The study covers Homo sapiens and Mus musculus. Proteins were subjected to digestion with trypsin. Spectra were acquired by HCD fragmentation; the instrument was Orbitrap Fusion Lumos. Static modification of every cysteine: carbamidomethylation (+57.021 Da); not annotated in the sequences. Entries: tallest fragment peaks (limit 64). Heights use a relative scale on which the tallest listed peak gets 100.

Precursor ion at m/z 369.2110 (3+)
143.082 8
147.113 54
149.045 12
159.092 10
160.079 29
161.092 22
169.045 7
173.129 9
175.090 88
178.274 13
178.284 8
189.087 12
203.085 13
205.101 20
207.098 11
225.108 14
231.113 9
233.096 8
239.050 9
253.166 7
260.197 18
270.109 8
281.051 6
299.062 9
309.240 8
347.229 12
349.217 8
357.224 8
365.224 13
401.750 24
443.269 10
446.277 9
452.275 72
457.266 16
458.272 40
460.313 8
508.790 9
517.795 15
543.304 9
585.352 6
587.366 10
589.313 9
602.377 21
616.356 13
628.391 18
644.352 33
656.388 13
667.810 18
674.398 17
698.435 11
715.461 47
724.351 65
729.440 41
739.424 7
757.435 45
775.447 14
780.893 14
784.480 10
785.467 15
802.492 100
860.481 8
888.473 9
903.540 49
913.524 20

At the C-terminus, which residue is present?
K = lysine.

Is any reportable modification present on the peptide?
The answer is no.

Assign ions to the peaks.
  147.11 y1 +K
  260.20 y2 +L
  446.28 y3 +W
  602.38 y4 +R
  715.46 y5 +L
  802.49 y6 +S
  401.75 y6 2+
  903.54 y7 +T
  452.28 y7 2+
  517.80 y8 2+ +M
  203.09 b2 +AM
  585.35 y4-NH3
  698.44 y5-NH3
  784.48 y6-H2O
  785.47 y6-NH3
  443.27 y7-H2O 2+
  508.79 y8-H2O 2+
  175.09 a2
  161.09 int. TS-CO
  189.09 int. TS
  205.10 int. MT-CO
  233.10 int. MT
  357.22 int. SLR
  458.27 int. TSLR
  543.30 int. SLRW
  159.09 imm(W)

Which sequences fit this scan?
AMTSLRWLK
Probability: 0.99